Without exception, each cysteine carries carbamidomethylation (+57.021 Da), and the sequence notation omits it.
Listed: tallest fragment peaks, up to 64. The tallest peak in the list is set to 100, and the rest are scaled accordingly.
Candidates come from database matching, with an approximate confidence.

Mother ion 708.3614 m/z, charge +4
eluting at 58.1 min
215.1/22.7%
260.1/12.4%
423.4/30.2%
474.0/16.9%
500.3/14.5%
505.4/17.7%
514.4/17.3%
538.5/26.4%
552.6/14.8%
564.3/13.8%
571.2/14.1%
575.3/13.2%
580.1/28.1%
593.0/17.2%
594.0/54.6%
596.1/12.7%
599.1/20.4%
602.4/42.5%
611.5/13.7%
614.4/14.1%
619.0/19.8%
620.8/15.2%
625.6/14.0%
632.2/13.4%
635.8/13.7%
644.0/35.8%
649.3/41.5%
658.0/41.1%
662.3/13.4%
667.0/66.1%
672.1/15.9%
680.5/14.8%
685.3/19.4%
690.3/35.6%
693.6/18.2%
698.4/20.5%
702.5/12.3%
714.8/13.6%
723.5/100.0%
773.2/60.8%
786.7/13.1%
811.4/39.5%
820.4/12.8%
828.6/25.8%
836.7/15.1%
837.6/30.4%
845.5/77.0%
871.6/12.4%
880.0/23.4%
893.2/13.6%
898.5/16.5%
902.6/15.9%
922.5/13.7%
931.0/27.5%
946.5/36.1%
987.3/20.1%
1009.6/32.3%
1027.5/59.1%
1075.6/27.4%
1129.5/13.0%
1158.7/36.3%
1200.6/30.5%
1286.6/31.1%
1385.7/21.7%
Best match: SSISHSVLSEMQVIEQETPVTAKSSR
Probability: 0.99
Alternative assignments: n/a
Modified residues: none
Formula: C118H200N34O44S
Theoretical neutral mass: 2829.4178 Da
Error: -0.5 ppm
Intensity explained: 55%
Backbone bonds with an ion: 12 of 25
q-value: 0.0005
Taxon: Pogona vitticeps
Ion assignments: 260.1 -> a_3; 423.4 -> y_8^2; 474.0 -> y_9^2; 514.4 -> b_10^2; 538.5 -> y_10^2; 580.1 -> b_11^2; 602.4 -> y_11^2 or y_16^3; 644.0 -> b_12^2; 649.3 -> y_6; 667.0 -> y_12^2; 693.6 -> b_13^2; 698.4 -> b_7; 723.5 -> y_13^2; 773.2 -> y_14^2; 811.4 -> b_8; 845.5 -> y_8; 898.5 -> b_9; 902.6 -> y_16^2; 946.5 -> y_9; 1009.6 -> b_10-H2O; 1027.5 -> b_10; 1075.6 -> y_10; 1158.7 -> b_11; 1286.6 -> b_12; 1385.7 -> b_13

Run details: Organism of origin: Pogona vitticeps. Digestion protease: trypsin. The instrument in this experiment was Orbitrap Fusion Lumos. Fragment tolerance: 0.5 m/z.